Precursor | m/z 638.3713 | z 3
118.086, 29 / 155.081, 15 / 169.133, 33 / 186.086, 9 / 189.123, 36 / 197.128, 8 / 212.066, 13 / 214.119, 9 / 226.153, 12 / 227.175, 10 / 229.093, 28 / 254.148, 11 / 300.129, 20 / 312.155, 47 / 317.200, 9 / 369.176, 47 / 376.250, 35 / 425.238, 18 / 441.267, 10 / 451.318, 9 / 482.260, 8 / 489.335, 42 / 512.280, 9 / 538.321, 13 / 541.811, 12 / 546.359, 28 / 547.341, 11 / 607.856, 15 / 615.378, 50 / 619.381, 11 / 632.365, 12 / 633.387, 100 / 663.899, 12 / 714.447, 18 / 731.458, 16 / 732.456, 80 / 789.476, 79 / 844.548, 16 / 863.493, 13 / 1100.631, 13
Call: (tmtpro)-ALGSVGPVDLLVNNAAV 99%
Modified residues: a TMTpro tag on the N-terminus
Theoretical neutral mass: 1912.0954 Da
Explained intensity: 83%
Bonds covered: 9 of 16
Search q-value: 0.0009
Protein: L-xylulose reductase (DCXR, Q7Z4W1)
Species: Homo sapiens
Termini: one end was not made by the enzyme
Order not shown by the fragments: P7-D9, L10-A15
Ion assignments:
- y1, 118.086
- int GP, 155.081
- int PV-CO, 169.133
- int NA, 186.086
- y2, 189.123
- int PV, 197.128
- int VN, 214.119
- int LL, 227.175
- int NN, 229.093
- int VGP, 254.148
- int NNA, 300.129
- int PVD, 312.155
- int GPVD, 369.176
- b1, 376.250
- int PVDL, 425.238
- int VDLL, 441.267
- b2, 489.335
- int PVDLL, 538.321
- b3, 546.359
- b4-H2O, 615.378
- precursor-H2O+++, 632.365
- b4, 633.387
- b5-H2O, 714.447
- b5, 732.456
- b6, 789.476
- b9, 1100.631

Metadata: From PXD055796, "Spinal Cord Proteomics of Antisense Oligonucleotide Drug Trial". Sample source (organism): Homo sapiens. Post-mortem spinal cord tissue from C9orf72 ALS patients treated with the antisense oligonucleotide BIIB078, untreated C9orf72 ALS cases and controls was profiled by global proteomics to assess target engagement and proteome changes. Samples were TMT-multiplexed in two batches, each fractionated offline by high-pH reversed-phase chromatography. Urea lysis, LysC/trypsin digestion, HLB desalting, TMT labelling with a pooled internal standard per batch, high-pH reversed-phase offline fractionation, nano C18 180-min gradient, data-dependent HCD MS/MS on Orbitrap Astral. The sample: run type: fraction series; material: spinal cord tissue; extract: high-pH reversed-phase peptide fraction; fraction: 06. The peptides result from digestion with trypsin. Recorded with HCD fragmentation (instrument: Orbitrap Astral).